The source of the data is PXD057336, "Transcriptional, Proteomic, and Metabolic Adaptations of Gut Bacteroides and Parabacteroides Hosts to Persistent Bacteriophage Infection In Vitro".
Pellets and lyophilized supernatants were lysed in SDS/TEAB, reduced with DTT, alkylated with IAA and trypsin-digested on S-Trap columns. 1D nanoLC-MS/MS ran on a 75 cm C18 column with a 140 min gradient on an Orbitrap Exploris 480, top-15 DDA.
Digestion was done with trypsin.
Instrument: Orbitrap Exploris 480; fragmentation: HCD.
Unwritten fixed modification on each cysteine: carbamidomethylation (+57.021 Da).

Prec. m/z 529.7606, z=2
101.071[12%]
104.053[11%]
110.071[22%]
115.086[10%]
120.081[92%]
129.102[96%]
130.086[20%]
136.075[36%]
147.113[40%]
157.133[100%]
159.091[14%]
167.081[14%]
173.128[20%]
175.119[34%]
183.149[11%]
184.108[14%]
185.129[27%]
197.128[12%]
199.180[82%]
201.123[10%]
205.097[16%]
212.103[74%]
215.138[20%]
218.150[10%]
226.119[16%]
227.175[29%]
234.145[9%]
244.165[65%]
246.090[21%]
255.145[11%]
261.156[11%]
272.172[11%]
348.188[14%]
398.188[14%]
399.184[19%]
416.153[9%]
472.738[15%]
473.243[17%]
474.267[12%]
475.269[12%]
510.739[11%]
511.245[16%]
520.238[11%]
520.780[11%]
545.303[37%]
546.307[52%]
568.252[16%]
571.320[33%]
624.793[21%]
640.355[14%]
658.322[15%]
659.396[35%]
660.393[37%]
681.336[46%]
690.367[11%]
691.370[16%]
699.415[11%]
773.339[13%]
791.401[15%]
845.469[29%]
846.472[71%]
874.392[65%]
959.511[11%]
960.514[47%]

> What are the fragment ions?
147.11: y1+ +K, 261.16: y2+ +N, 348.19: y3+ +S, 511.25: y4+ +Y, 658.32: y5+ +F, 773.34: y6+ +D, 874.39: y7+ +T, 185.13: b2+ +AI, 129.10: y1-H2O+, 130.09: y1-NH3+, 157.13: a2+, 120.08: F immonium, 136.08: Y immonium

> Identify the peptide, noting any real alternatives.
  AITDFYSNK (prob. 0.99)

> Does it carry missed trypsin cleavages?
Zero missed sites.

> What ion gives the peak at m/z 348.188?
mz=348.188; ion=y3+; description=the last 3 residues (SNK), charge 1+

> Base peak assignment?
You are looking at a2+ at m/z 157.133, which corresponds to the first 2 residues (AI), charge 1+, minus CO.

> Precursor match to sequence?
Taking 529.7613 as the calculated m/z, the error equals -1.3 ppm.